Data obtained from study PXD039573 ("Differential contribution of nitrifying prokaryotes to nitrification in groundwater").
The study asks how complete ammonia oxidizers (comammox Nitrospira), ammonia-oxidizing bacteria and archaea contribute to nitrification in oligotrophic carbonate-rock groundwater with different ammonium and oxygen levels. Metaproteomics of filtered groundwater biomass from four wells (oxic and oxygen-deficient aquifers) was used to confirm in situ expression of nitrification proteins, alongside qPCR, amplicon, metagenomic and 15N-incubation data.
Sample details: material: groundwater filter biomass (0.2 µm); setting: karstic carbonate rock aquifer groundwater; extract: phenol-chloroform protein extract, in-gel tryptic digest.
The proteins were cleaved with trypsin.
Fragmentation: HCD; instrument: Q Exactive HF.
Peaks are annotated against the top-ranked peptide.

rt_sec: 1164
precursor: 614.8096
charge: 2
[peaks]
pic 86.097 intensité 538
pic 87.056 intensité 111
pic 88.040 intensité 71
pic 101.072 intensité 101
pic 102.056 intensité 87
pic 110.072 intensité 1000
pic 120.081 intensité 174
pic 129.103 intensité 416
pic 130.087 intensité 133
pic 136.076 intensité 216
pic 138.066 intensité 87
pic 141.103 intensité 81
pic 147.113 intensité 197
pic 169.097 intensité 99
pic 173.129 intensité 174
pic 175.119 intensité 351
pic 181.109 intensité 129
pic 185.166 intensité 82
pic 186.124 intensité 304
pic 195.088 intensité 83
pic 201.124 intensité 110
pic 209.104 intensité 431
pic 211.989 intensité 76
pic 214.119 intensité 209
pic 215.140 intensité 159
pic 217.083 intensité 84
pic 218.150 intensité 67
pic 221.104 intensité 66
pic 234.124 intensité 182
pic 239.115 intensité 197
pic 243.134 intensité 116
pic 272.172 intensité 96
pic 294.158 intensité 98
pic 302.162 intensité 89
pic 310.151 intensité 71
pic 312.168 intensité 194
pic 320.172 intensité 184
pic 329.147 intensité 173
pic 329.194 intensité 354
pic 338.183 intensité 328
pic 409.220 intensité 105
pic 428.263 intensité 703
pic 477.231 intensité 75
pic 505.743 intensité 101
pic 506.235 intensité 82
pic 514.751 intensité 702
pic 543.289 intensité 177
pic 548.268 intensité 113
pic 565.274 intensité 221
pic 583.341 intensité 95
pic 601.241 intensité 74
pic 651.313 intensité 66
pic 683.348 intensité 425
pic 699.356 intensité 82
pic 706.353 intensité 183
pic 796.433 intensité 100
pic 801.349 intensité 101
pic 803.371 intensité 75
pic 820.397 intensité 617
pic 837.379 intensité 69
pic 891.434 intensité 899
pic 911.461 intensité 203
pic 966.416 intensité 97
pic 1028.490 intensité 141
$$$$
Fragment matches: 87.056 imm N, 88.040 imm D, 110.072 imm H, 136.076 imm Y, 173.129 a2, 175.119 y1, 181.109 internal HA-CO, 201.124 b2, 209.104 internal HA, 221.104 internal TH-H2O, 239.115 internal TH, 310.151 internal THA, 312.168 y3-NH3, 320.172 b3-H2O, 329.194 y3, 338.183 b3, 409.220 b4, 428.263 y4, 505.743 y9-H2O(2+), 506.235 b5-NH3, 514.751 y9(2+), 543.289 y5, 565.274 y10(2+), 706.353 y6, 801.349 b7, 803.371 y7-NH3, 820.397 y7, 891.434 y8, 1028.490 y9
Candidates:
* VTHANYDVPGR (very high, 99%)
Mods: none
Molecular formula: C53H81N17O17
Explained intensity: 61%
Precursor neutral mass: 1227.605 Da
Residues the ladder does not order: P9-G10